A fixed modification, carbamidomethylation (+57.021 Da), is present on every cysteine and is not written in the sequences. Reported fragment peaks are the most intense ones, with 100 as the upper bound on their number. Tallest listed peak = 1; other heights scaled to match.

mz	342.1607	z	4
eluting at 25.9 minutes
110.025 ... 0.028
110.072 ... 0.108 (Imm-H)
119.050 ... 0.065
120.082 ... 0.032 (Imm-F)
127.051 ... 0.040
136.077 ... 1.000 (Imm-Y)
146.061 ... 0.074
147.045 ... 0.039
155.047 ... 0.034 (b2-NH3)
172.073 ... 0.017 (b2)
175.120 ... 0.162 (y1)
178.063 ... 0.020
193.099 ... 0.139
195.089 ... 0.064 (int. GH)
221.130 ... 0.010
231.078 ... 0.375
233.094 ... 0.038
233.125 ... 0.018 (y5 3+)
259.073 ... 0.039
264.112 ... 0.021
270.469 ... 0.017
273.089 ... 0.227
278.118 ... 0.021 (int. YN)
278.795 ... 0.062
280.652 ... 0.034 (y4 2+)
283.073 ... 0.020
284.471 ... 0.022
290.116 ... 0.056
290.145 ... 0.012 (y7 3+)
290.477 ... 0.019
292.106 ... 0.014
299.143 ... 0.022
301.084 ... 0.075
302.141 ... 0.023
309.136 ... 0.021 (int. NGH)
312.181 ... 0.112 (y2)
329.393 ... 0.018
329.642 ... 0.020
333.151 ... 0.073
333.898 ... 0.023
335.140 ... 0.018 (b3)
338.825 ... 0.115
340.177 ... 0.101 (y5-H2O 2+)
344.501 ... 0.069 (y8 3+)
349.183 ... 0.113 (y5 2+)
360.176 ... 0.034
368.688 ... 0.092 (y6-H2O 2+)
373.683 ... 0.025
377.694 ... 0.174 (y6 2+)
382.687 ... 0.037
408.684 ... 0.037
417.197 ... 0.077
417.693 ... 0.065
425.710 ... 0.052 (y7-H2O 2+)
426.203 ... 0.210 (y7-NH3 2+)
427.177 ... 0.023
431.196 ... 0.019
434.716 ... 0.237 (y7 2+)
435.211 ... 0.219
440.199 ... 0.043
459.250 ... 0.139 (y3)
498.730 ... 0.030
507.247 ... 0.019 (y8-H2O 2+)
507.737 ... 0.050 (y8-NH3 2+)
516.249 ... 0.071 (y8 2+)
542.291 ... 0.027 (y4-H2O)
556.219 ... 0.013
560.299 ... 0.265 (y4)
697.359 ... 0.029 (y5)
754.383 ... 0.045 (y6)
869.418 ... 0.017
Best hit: NGYYNGHTFHR, probability 99%
Formula: C61H80N20O17
Monoisotopic mass: 1364.6010 Da
Mass error: +9.3 ppm
Share of listed intensity explained: 59%
Backbone bonds with an ion: 9 of 10
Taxon: Homo sapiens
Precursor neutral mass: 1364.614 Da
Order not shown by the fragments: N1-G2

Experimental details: This one is from Homo sapiens. Proteolysis: trypsin. Fragmentation was done with HCD.